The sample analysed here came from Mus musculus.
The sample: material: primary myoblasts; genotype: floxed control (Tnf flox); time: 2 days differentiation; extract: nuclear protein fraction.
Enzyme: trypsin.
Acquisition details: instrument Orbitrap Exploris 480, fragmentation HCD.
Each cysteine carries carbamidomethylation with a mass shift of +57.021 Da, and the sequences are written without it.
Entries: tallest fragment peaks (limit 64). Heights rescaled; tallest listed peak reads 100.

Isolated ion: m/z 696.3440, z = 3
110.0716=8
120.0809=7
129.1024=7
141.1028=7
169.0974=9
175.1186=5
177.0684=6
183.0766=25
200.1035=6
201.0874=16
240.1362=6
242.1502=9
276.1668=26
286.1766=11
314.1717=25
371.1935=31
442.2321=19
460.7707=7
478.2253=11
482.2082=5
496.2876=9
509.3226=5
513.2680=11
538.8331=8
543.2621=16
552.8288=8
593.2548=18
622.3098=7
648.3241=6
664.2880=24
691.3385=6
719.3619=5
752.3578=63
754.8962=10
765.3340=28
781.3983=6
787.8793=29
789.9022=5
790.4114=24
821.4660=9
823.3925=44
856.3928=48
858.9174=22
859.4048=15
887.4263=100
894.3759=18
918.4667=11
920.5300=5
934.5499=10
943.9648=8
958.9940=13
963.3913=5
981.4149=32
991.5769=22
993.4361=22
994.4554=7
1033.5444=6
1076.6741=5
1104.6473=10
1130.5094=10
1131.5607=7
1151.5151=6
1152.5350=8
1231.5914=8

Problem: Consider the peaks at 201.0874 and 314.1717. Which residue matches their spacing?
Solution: They sit 113.0843 apart, and that matches leucine or isoleucine (L/I) (residue mass 113.0841).

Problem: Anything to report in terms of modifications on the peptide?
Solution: Yes, modified as follows: acetylation on the N-terminus.

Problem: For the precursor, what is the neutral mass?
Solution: It is 2086.010 Da, since (m/z − 1.00728) × 3 gives that value.

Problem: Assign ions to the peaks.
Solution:
- imm H, 110.0716
- y1, 175.1186
- b2-H2O, 183.0766
- GAA internal, 200.1035
- b2, 201.0874
- ALG internal, 242.1502
- a3, 286.1766
- b3, 314.1717
- b4, 371.1935
- b5, 442.2321
- b6, 513.2680
- y5, 543.2621
- y11++, 622.3098
- PYLHH internal, 648.3241
- y13++, 752.3578
- y14++, 787.8793
- y15++, 823.3925
- y8, 856.3928
- y16++, 858.9174
- y17++, 887.4263
- y18++, 943.9648
- y10, 1130.5094

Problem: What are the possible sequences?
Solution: [Acetyl]-SALGAAAPYLHHPTDSHSGR [very high, 99%]
Probably co-isolated: APAIRPGGTLGLSETADSDTR (3+, m/z 695.69): b2 169.0974, b3 240.1362, y2 276.1668, y4 478.2253, b5 509.3226, y5 593.2548, y6 664.2880, y7 765.3340, b9 821.4660, y8 894.3759, b10 934.5499, y9 981.4149, b11 991.5769, b12 1104.6473, y11 1151.5151